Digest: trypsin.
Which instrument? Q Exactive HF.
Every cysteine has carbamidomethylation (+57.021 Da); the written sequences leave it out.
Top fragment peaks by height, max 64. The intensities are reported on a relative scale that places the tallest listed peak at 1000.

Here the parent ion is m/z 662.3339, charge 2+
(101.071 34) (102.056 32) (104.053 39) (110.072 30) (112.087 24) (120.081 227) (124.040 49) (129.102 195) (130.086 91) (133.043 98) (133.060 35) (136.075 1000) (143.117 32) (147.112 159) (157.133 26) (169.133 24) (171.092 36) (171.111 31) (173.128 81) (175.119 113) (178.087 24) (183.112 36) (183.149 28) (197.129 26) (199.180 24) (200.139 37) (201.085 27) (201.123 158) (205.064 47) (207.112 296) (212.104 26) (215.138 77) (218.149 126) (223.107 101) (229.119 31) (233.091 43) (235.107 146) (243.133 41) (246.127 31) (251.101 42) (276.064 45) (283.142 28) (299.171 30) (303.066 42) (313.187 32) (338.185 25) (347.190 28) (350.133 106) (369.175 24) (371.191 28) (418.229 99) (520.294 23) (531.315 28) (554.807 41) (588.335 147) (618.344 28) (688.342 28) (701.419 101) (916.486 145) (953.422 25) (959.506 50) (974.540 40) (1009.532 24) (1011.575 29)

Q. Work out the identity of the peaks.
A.
147.112,y1
218.149,y2
347.190,y3
418.229,y4
531.315,y5
588.335,y6
701.419,y7
974.540,y9
235.107,b2
350.133,b3
129.102,y1-H2O
130.086,y1-NH3
200.139,y2-H2O
201.123,y2-NH3
207.112,a2
143.117,LG-CO internal
171.111,LG internal
201.085,AE internal
276.064,DC internal
371.191,GLAE internal
102.056,imm. E
133.043,imm. C(cam)
136.075,imm. Y

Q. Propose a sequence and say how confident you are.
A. YADCLLGLAEAK [very strong, 99%]

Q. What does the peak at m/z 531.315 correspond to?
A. m/z 531.315 = y5; the last 5 residues (LAEAK), charge 1+.

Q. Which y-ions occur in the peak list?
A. y1, y2, y3, y4, y5, y6, y7 and y9.

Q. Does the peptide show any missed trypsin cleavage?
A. No, none.

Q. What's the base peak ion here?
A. The m/z 136.075 peak is imm. Y, meaning the immonium ion of tyrosine.